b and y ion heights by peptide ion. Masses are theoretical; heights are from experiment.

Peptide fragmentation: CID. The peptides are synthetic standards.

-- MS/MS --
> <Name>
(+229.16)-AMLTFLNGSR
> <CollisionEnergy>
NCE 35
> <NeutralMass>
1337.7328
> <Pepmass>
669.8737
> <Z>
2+
| m/z | интенсивность % | отнесение |
| :-: | :-: | :-: |
| 907.500 | 100 | y8 |
| 646.380 | 94 | b4 |
| 794.416 | 88 | y7 |
| 1038.540 | 79 | y9 |
| 793.448 | 67 | b5 |
| 432.248 | 62 | b2 |
| 301.207 | 60 | b1 |
| 545.332 | 57 | b3 |
| 906.532 | 54 | b6 |
| 693.368 | 35 | y6 |
| 1020.575 | 35 | b7 |
| 546.299 | 28 | y5 |
| 1164.628 | 25 | b9 |
| 433.215 | 18 | y4 |
| 1077.596 | 12 | b8 |
| 319.172 | 7 | y3 |
| 262.151 | 4 | y2 |
| 397.711 | 2 | y7++ |
| 454.253 | 2 | y8++ |
| 519.774 | 1 | y9++ |

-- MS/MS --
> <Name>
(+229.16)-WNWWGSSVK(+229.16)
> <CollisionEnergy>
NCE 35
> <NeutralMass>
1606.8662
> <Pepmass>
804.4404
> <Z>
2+
| m/z | интенсивность % | отнесение |
| :-: | :-: | :-: |
| 706.430 | 100 | y5 |
| 892.509 | 83 | y6 |
| 1192.631 | 60 | y8 |
| 716.372 | 50 | b3 |
| 376.276 | 47 | y1 |
| 530.292 | 42 | b2 |
| 902.451 | 41 | b4 |
| 1078.588 | 41 | y7 |
| 416.250 | 33 | b1 |
| 1232.605 | 24 | b8 |
| 562.376 | 20 | y3 |
| 649.408 | 16 | y4 |
| 1133.537 | 16 | b7 |
| 475.344 | 12 | y2 |
| 959.473 | 12 | b5 |
| 1046.505 | 11 | b6 |
| 446.758 | 9 | y6++ |

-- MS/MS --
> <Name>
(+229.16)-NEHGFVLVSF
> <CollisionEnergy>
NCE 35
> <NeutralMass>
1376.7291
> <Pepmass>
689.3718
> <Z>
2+
| m/z | интенсивность % | отнесение |
| :-: | :-: | :-: |
| 513.782 | 100 | b7++ |
| 563.316 | 71 | b8++ |
| 457.240 | 59 | b6++ |
| 606.832 | 25 | b9++ |
| 407.706 | 14 | b5++ |
| 913.473 | 10 | b6 |
| 1026.557 | 6 | b7 |
| 814.405 | 5 | b5 |
| 610.315 | 4 | b3 |
| 667.336 | 4 | b4 |
| 253.118 | 2 | y2 |
| 465.271 | 2 | y4 |
| 1125.625 | 2 | b8 |
| 352.187 | 1 | y3 |
| 473.256 | 1 | b2 |

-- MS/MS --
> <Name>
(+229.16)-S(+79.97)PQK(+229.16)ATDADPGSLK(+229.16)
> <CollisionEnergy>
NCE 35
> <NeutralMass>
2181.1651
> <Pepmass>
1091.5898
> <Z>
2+
| m/z | интенсивность % | отнесение |
| :-: | :-: | :-: |
| 730.466 | 100 | y5 |
| 1452.714 | 32 | b9 |
| 893.509 | 23 | y13++ |
| 903.956 | 18 | b13++ |
| 916.530 | 16 | y7 |
| 1266.650 | 11 | b7 |
| 376.276 | 7 | y1 |
| 1050.575 | 7 | b5 |
| 1031.557 | 6 | y8 |
| 1786.011 | 5 | y13 |
| 845.493 | 4 | y6 |
| 979.538 | 4 | b4 |
| 576.392 | 3 | y3 |
| 1203.642 | 3 | y10 |
| 1337.687 | 3 | b8 |
| 489.360 | 2 | y2 |
| 803.898 | 2 | b11++ |
| 847.414 | 2 | b12++ |
| 1132.605 | 2 | y9 |
| 726.860 | 1 | b9++ |
| 775.387 | 1 | b10++ |
| 780.953 | 1 | y11++ |

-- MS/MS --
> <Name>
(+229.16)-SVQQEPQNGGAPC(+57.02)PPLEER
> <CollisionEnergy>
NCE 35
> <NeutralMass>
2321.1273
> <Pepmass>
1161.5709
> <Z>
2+
| m/z | интенсивность % | отнесение |
| :-: | :-: | :-: |
| 1521.711 | 100 | y14 |
| 801.430 | 83 | b5 |
| 997.477 | 81 | y8 |
| 740.394 | 43 | y6 |
| 1325.665 | 39 | b11 |
| 672.388 | 29 | b4 |
| 1582.748 | 25 | b13 |
| 1182.557 | 23 | y11 |
| 544.329 | 21 | b3 |
| 1140.585 | 15 | b8 |
| 1254.628 | 15 | b10 |
| 1296.600 | 15 | y12 |
| 1026.542 | 11 | b7 |
| 1068.514 | 11 | y9 |
| 416.271 | 10 | b2 |
| 1125.536 | 10 | y10 |
| 1650.754 | 10 | y15 |
| 1197.606 | 7 | b9 |
| 1889.938 | 6 | b16 |
| 643.341 | 5 | y5 |
| 900.424 | 4 | y7 |
| 1778.813 | 4 | y16 |
| 1906.871 | 4 | y17 |
| 433.204 | 3 | y3 |
| 898.483 | 3 | b6 |
| 546.288 | 2 | y4 |
| 1422.718 | 2 | b12 |
| 1424.659 | 2 | y13 |

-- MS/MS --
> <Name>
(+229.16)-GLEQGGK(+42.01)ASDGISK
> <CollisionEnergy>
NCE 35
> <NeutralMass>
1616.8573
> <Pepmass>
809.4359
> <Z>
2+
| m/z | интенсивность % | отнесение |
| :-: | :-: | :-: |
| 1214.621 | 100 | b10 |
| 404.250 | 52 | y4 |
| 941.525 | 52 | b7 |
| 1012.562 | 51 | b8 |
| 1384.727 | 42 | b12 |
| 771.420 | 38 | b6 |
| 714.398 | 36 | b5 |
| 529.318 | 29 | b3 |
| 1271.643 | 27 | b11 |
| 657.377 | 25 | b4 |
| 606.309 | 24 | y6 |
| 471.266 | 21 | b7++ |
| 677.346 | 20 | y7 |
| 1099.594 | 19 | b9 |
| 736.383 | 18 | b13++ |
| 400.276 | 13 | b2 |
| 961.495 | 13 | y10 |
| 1218.596 | 11 | y12 |
| 506.785 | 9 | b8++ |
| 519.277 | 9 | y5 |
| 636.325 | 9 | b11++ |
| 1471.759 | 9 | b13 |
| 1089.553 | 8 | y11 |
| 234.145 | 7 | y2 |
| 904.473 | 7 | y9 |
| 847.452 | 6 | y8 |
| 287.192 | 5 | b1 |
| 607.814 | 5 | b10++ |
| 692.867 | 5 | b12++ |
| 545.280 | 4 | y11++ |
| 550.301 | 4 | b9++ |
| 609.802 | 3 | y12++ |
| 666.344 | 3 | y13++ |
| 1331.680 | 3 | y13 |
| 339.177 | 2 | y7++ |
| 347.229 | 2 | y3 |
| 424.230 | 2 | y8++ |
| 481.251 | 1 | y10++ |